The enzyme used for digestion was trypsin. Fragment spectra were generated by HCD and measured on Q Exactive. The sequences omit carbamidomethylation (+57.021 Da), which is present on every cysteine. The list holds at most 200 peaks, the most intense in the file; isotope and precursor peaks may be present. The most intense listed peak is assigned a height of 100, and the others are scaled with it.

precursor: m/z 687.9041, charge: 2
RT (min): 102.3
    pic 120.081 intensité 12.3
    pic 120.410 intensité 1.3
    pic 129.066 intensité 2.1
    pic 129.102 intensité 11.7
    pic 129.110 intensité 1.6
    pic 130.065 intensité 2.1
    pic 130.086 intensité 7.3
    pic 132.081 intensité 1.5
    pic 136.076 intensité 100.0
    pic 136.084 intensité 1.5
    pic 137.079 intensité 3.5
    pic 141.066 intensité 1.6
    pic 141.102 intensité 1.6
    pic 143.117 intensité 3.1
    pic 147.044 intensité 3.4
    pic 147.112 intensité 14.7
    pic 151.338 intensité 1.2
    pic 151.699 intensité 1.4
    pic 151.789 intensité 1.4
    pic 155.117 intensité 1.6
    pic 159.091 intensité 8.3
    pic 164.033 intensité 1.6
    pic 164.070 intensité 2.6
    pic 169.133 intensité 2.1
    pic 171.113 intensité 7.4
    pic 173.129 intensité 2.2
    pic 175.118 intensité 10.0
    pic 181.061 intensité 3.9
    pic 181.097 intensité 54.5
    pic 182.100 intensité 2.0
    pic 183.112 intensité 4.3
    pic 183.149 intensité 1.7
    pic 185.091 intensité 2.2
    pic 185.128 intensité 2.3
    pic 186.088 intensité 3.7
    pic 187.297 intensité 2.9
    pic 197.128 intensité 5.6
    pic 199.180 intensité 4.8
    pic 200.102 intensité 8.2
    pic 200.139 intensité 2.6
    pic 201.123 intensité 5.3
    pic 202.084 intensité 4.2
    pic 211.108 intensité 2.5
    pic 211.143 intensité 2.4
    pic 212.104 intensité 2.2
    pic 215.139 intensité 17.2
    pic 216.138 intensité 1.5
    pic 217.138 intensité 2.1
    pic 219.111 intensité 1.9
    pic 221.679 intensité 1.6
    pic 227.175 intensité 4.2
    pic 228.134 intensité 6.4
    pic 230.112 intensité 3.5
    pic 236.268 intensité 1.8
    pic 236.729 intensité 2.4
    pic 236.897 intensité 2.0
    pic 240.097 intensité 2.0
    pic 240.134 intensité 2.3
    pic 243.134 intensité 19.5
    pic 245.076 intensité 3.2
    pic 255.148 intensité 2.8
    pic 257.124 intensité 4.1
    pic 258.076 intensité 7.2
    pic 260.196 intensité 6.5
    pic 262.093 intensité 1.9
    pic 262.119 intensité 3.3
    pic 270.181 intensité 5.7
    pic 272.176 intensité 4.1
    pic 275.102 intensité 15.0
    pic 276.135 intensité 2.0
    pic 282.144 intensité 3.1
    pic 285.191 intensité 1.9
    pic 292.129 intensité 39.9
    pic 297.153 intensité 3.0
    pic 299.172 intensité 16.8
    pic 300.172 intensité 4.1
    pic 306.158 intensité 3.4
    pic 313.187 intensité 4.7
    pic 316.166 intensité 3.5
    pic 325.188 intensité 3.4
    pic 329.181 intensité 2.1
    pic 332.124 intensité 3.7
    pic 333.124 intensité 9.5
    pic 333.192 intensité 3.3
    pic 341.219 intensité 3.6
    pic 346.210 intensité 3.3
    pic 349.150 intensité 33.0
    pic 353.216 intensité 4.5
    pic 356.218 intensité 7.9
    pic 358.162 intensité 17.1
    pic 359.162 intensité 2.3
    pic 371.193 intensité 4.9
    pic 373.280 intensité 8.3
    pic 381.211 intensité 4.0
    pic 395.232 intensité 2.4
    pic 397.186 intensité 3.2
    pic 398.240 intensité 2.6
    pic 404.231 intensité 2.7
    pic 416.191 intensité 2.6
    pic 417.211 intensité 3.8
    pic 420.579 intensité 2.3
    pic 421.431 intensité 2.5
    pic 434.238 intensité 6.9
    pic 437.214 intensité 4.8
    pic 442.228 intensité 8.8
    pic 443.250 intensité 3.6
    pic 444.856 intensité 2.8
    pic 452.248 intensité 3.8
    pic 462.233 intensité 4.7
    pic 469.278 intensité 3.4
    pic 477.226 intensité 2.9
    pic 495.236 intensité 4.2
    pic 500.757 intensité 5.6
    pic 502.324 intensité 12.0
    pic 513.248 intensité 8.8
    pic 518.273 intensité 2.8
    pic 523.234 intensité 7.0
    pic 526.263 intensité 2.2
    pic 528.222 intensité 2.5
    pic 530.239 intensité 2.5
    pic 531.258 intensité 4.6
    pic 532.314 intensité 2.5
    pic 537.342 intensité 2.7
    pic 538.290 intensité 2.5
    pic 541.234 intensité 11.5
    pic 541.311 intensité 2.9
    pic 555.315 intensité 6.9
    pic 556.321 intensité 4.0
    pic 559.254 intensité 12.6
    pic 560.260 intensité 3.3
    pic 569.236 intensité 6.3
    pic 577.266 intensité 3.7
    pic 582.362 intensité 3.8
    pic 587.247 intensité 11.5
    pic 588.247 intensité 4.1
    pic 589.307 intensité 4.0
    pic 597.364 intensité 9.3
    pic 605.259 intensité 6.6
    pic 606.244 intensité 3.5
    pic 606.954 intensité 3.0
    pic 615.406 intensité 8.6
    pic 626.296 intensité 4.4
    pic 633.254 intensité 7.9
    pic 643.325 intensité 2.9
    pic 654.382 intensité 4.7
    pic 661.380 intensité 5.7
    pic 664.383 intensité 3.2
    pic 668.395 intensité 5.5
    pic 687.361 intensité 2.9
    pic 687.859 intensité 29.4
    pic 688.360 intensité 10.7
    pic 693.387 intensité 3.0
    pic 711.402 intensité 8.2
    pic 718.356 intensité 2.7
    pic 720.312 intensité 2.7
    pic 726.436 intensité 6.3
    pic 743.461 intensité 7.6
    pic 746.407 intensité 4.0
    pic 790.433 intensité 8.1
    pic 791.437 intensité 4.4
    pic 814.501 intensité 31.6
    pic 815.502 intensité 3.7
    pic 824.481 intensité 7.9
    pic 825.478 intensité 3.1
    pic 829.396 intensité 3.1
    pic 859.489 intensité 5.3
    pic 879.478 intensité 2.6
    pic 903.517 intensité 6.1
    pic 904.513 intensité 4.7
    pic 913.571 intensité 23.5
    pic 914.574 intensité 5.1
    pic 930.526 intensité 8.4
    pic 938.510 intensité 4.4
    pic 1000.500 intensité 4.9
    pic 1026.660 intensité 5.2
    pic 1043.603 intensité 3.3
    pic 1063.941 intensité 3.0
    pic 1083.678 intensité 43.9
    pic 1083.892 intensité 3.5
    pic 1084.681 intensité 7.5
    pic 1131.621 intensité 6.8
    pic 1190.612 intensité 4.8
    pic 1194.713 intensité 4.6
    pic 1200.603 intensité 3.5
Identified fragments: none
Possible sequences: unassigned